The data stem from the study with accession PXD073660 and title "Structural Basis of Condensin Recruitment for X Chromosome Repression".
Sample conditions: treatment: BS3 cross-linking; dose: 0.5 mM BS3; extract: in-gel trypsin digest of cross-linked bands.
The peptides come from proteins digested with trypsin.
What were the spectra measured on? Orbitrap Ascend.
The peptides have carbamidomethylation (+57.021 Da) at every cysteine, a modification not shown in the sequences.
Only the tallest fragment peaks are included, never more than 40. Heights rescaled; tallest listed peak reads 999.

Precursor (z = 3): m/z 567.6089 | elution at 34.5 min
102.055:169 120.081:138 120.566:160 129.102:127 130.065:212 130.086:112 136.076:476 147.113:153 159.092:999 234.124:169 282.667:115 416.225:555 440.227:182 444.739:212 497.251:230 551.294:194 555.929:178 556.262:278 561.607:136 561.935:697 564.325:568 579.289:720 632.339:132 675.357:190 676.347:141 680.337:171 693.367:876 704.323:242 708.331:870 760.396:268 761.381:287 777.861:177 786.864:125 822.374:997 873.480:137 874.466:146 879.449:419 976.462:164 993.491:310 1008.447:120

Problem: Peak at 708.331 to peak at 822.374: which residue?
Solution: Between the peaks lies a gap of 114.043, matching asparagine (N), for which the residue mass is 114.043.

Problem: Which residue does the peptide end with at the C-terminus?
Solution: It is lysine (K).

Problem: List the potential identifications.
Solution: RASTYENWENRFK
Match probability: 0.99
Alternative assignments: none in contention

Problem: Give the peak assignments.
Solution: 147.11 is y1 | 564.33 is y4 | 282.67 is y4^2 | 693.37 is y5 | 879.45 is y6 | 440.23 is y6^2 | 993.49 is y7 | 497.25 is y7^2 | 416.23 is b4 | 579.29 is b5 | 708.33 is b6 | 822.37 is b7 | 1008.45 is b8 | 704.32 is b11^2 | 777.86 is b12^2 | 129.10 is y1-H2O | 130.09 is y1-NH3 | 675.36 is y5-H2O | 676.35 is y5-NH3 | 976.46 is y7-NH3 | 551.29 is a5 | 680.34 is a6 | 561.61 is prec-H2O^3 | 561.94 is prec-NH3^3 | 102.06 is immonium E | 120.08 is immonium F | 136.08 is immonium Y | 159.09 is immonium W